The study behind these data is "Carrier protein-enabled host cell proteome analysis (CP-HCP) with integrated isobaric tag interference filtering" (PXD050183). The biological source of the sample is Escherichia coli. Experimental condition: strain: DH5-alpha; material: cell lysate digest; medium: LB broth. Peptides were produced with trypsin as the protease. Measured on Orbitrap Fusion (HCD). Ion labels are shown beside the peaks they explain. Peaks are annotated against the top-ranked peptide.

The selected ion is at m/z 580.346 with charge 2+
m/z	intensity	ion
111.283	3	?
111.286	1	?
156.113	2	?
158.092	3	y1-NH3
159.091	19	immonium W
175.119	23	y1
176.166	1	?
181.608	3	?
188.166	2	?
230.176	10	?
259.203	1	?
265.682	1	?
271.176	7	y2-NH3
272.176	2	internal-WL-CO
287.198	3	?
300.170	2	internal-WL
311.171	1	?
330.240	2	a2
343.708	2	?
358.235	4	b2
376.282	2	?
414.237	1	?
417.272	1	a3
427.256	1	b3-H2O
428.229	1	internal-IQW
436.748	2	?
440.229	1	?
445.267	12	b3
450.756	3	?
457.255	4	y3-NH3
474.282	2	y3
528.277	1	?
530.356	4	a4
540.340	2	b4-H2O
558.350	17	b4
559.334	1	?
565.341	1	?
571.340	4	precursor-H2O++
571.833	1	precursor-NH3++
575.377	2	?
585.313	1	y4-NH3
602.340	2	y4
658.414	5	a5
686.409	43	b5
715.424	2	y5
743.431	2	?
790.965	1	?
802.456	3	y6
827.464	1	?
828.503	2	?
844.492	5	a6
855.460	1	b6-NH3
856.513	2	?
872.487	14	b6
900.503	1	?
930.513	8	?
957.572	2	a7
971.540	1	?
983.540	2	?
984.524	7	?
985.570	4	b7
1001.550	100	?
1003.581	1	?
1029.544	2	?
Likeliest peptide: [+229.1629]-GASIQWLR [high]
Mods: a TMT 6/10/11-plex tag on the N-terminus | Backbone bonds with an ion: 6 of 7 | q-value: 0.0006 | From protein: Glycerol kinase (glpK, P0A6F4) | Organism: Escherichia coli | Neutral mass: 1158.677 Da | Termini: one end was not made by the enzyme